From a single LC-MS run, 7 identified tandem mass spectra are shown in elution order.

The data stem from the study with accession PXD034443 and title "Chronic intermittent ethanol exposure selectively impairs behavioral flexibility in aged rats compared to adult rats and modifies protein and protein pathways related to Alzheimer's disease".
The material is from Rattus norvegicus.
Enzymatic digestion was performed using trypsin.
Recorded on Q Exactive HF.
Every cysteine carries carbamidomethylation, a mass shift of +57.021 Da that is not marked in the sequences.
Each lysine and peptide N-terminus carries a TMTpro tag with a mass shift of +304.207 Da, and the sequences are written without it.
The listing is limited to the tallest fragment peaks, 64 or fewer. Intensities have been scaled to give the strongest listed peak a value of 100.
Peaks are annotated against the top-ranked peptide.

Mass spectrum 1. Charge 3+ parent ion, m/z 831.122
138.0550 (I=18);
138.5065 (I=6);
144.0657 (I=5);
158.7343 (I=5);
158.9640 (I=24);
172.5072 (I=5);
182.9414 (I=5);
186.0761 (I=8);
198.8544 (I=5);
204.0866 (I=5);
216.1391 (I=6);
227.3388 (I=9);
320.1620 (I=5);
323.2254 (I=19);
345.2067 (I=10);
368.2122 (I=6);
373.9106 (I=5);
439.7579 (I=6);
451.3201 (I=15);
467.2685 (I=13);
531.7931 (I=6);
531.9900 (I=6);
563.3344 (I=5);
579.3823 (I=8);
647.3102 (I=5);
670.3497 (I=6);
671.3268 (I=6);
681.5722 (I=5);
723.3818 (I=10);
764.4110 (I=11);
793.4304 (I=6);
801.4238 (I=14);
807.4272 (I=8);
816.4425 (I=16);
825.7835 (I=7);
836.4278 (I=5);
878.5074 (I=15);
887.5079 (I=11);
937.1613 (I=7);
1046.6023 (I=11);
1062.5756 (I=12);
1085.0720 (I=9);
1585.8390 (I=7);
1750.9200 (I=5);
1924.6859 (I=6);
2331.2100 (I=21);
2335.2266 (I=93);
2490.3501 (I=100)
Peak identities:
451.3201  y1
579.3823  y2
878.5074  y5
439.7579  y5²⁺
1046.6023  y7
1062.5756  b6
531.7931  b6²⁺
723.3818  b10²⁺
807.4272  b12²⁺
Potential peptides:
#1 HETRPHPQASPAPAMQK (high, 90%)
Calculated monoisotopic mass: 2490.3411 Da; Cleavages seen: 5 of 16; Source protein: Protein bassoon (Bsn, O88778); Residues whose order the peaks leave open: H1-H6, P7-S10, P11-A12, P13-M15

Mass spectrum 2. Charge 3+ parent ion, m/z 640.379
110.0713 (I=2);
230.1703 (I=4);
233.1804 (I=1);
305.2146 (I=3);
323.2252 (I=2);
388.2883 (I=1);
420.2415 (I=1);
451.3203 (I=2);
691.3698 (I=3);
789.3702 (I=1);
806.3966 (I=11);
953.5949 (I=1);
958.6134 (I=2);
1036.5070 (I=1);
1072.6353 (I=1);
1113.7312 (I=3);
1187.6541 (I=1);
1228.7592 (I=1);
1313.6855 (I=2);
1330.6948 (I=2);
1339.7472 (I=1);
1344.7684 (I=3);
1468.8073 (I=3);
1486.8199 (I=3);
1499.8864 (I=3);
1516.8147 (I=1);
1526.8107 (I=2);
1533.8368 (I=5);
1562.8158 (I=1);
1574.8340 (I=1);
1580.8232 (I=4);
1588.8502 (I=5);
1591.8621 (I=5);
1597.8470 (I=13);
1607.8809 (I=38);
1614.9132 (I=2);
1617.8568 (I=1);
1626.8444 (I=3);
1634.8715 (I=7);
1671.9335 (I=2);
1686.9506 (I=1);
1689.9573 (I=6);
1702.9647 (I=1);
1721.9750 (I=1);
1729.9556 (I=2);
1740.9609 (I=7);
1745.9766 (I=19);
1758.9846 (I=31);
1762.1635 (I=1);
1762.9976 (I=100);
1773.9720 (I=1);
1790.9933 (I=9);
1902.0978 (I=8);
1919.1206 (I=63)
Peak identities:
451.3203  y1
1113.7312  y4
1228.7592  y5
1499.8864  y7
420.2415  b1
691.3698  b3
806.3966  b4
1036.5070  b6
1468.8073  b7
789.3702  b4-NH3
1919.1206  precursor
305.2146  cleaved tag
Potential peptides:
#1 DRDDMVKK (high, 90%)
Calculated monoisotopic mass: 1918.1128 Da; Cleavages seen: 5 of 7; Source protein: Plasma membrane calcium-transporting ATPase 3 (Atp2b3, Q64568); Residues whose order the peaks leave open: R2-D3, M5-V6

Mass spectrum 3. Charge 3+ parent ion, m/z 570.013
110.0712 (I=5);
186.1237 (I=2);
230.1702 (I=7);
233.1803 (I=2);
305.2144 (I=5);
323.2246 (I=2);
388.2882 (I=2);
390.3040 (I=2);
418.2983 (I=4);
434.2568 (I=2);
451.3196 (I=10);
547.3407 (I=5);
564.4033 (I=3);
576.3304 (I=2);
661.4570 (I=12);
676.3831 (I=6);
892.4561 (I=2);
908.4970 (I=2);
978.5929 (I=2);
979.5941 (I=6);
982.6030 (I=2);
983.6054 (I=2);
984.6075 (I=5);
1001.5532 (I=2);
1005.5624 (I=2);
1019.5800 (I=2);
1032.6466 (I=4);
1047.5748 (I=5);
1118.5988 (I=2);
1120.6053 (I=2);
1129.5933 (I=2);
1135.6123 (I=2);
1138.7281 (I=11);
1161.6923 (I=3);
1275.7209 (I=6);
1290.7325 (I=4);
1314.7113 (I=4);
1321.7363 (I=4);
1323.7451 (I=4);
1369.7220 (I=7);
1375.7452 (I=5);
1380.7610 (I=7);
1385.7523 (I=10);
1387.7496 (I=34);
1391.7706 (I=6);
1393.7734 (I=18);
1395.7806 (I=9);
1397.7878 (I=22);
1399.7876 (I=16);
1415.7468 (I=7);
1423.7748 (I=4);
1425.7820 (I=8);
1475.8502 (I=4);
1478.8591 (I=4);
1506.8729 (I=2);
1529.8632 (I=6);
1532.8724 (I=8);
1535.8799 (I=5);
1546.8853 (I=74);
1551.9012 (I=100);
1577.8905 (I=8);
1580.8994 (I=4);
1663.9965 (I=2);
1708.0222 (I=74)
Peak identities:
451.3196  y1
564.4033  y2
661.4570  y3
1032.6466  y6
1161.6923  y7
1290.7325  y8
418.2983  b1
547.3407  b2
676.3831  b3
1047.5748  b6
390.3040  a1
1019.5800  a6
1708.0222  precursor
305.2144  cleaved tag
Potential peptides:
#1 IEETNRPLK (high, 90%)
Calculated monoisotopic mass: 1707.0176 Da; Cleavages seen: 6 of 8; Source protein: non-specific serine/threonine protein kinase (Tnik, A0A0G2K490); Residues whose order the peaks leave open: T4-R6

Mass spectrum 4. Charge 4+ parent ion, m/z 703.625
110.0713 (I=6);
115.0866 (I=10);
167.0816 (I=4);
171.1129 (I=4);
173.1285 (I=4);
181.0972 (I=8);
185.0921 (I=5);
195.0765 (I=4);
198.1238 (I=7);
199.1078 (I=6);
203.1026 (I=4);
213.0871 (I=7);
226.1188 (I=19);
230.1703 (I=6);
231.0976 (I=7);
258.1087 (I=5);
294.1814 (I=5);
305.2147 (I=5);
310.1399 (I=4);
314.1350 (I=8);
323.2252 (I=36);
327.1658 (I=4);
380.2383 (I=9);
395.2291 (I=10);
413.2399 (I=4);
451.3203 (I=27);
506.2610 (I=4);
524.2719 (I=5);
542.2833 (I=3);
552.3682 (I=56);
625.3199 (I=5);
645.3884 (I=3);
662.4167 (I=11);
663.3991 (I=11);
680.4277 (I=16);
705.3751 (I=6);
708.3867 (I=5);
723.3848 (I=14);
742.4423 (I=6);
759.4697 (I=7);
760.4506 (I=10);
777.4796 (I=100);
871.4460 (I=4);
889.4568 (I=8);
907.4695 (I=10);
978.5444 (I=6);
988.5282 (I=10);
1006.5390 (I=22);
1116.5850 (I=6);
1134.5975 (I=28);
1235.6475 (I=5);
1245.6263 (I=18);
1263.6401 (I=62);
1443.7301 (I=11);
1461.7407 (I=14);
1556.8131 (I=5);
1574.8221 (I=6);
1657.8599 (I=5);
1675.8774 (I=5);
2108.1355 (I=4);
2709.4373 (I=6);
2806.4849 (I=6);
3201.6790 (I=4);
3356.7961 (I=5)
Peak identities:
451.3203  y1
552.3682  y2
680.4277  y3
777.4796  y4
723.3848  b4
907.4695  b6
1006.5390  b7
1134.5975  b8
1263.6401  b9
1461.7407  b11
1574.8221  b12
1675.8774  b13
662.4167  y3-H2O
663.3991  y3-NH3
759.4697  y4-H2O
760.4506  y4-NH3
380.2383  y4-H2O²⁺
705.3751  b4-H2O
889.4568  b6-H2O
988.5282  b7-H2O
1116.5850  b8-H2O
1245.6263  b9-H2O
1443.7301  b11-H2O
1556.8131  b12-H2O
1657.8599  b13-H2O
978.5444  a7
1235.6475  a9
167.0816  internal-PS-H2O
171.1129  internal-TP-CO
181.0972  internal-TP-H2O
185.0921  internal-PS
198.1238  internal-PQ-CO
199.1078  internal-TP
203.1026  internal-TE-CO
213.0871  internal-TE-H2O
226.1188  internal-PQ
231.0976  internal-TE
258.1087  internal-QE
327.1658  internal-PQT
413.2399  internal-PTLT
542.2833  internal-PTLTE
305.2147  cleaved tag
Potential peptides:
#1 ETSTPSVQEPTLTETEPQTK (very high, 99%)
Calculated monoisotopic mass: 2810.4682 Da; Cleavages seen: 12 of 19; Source protein: Microtubule-associated protein 2 (Map2, P15146); Residues whose order the peaks leave open: E1-T4, P5-S6, P10-T11, E14-E16

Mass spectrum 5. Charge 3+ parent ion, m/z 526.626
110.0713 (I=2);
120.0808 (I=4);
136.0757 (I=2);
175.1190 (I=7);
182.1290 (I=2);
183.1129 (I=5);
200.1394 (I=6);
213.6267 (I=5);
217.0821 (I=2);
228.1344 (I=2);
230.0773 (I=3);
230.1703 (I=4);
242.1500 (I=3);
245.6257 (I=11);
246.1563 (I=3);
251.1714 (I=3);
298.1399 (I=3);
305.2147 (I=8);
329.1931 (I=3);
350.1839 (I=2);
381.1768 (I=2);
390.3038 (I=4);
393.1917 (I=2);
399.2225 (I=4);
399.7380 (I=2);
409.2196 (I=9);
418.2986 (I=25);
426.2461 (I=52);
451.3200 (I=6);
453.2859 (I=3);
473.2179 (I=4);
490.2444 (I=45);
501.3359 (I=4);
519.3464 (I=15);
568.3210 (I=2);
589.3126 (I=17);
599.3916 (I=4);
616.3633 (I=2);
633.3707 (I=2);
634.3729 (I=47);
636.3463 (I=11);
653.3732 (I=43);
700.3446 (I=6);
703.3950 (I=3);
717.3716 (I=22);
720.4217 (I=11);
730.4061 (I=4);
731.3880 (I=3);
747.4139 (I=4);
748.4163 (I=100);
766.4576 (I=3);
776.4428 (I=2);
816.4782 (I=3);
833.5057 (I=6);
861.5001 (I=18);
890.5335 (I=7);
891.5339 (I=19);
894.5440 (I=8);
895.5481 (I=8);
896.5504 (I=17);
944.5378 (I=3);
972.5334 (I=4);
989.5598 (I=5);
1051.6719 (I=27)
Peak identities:
175.1190  y1
246.1563  y2
393.1917  y3
490.2444  y4
245.6257  y4²⁺
589.3126  y5
717.3716  y6
418.2986  b1
519.3464  b2
634.3729  b3
748.4163  b4
861.5001  b5
989.5598  b6
329.1931  y3-CH4SO
426.2461  y4-CH4SO
473.2179  y4-NH3
213.6267  y4-CH4SO²⁺
653.3732  y6-CH4SO
700.3446  y6-NH3
766.4576  y7-CH4SO
501.3359  b2-H2O
616.3633  b3-H2O
730.4061  b4-H2O
731.3880  b4-NH3
972.5334  b6-NH3
390.3038  a1
720.4217  a4
833.5057  a5
200.1394  internal-NI-CO
217.0821  internal-TD
228.1344  internal-NI
230.0773  internal-DN
242.1500  internal-IQ
305.2147  cleaved tag
Potential peptides:
#1 LTDNIQVPM(+15.99)AR (very high, 99%)
Calculated monoisotopic mass: 1576.8568 Da; Cleavages seen: 10 of 10; Source protein: AP-3 complex subunit beta (Ap3b2, A0ABK0LE23); Residues whose order the peaks leave open: none

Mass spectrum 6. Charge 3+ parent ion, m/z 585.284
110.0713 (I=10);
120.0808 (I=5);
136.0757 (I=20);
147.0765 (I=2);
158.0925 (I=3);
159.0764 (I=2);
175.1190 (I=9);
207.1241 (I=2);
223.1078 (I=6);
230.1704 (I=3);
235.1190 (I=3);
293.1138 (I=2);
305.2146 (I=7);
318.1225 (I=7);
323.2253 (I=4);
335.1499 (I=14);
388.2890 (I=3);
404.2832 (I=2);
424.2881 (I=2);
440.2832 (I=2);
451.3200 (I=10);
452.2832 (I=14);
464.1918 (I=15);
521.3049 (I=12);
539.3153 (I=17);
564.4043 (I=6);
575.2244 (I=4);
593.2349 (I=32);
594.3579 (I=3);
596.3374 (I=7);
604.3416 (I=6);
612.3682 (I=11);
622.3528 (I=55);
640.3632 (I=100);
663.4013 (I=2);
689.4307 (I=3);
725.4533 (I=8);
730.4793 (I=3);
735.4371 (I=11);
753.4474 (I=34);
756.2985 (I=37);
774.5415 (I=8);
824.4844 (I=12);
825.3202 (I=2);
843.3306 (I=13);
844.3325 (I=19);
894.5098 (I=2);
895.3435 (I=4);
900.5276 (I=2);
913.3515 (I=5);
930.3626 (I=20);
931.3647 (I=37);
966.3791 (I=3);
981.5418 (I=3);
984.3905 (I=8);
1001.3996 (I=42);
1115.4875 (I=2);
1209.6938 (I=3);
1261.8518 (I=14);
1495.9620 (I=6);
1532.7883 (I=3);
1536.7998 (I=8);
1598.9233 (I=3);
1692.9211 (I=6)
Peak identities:
175.1190  y1
335.1499  y2
464.1918  y3
593.2349  y4
756.2985  y5
843.3306  y6
930.3626  y7
1001.3996  y8
452.2832  b1
539.3153  b2
640.3632  b3
753.4474  b4
824.4844  b5
158.0925  y1-NH3
318.1225  y2-NH3
575.2244  y4-H2O
825.3202  y6-H2O
521.3049  b2-H2O
622.3528  b3-H2O
735.4371  b4-H2O
424.2881  a1
612.3682  a3
725.4533  a4
159.0764  internal-AS
293.1138  internal-YE
120.0808  imm F
136.0757  imm Y
305.2146  cleaved tag
Potential peptides:
#1 FSTIASSYEECR (very high, 99%)
Calculated monoisotopic mass: 1752.8313 Da; Cleavages seen: 11 of 11; Residues whose order the peaks leave open: none

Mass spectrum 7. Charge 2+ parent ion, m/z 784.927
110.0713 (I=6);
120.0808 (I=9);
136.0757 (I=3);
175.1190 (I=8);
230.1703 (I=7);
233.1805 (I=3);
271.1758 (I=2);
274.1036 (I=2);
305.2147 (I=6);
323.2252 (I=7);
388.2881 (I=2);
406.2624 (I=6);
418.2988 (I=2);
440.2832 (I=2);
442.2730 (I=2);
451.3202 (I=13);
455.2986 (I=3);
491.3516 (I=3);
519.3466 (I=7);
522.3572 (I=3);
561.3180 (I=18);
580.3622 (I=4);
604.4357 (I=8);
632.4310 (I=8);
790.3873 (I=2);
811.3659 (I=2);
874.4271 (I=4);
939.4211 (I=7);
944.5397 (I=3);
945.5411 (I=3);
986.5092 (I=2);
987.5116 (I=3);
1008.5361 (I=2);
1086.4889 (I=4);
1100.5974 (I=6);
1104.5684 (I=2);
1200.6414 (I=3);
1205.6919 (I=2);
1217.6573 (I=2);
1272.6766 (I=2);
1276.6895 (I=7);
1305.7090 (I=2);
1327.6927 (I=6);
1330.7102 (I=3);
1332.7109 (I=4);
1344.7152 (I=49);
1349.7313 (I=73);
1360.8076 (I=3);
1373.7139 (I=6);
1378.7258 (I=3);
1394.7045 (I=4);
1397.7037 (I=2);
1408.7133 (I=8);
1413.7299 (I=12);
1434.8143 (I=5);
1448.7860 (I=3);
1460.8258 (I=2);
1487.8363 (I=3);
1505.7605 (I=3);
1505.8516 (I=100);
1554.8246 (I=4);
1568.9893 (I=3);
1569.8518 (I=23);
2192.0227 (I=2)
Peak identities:
175.1190  y1
561.3180  y4
790.3873  y6
406.2624  b1
519.3466  b2
632.4310  b3
1008.5361  b6
271.1758  y2-NH3
986.5092  y8-CH4SO
944.5397  b6-CH4SO
1104.5684  b7-CH4SO
1217.6573  b8-CH4SO
491.3516  a2
604.4357  a3
305.2147  cleaved tag
945.5411  b6-CH4SO isotope
Potential peptides:
#1 TIIM(+15.99)NDCIIR (high, 90%)
Calculated monoisotopic mass: 1567.8387 Da; Cleavages seen: 6 of 9; Source protein: Dynactin subunit 5 (Dctn5, A0A8I6A5Z1); Residues whose order the peaks leave open: N5-D6, C7-I9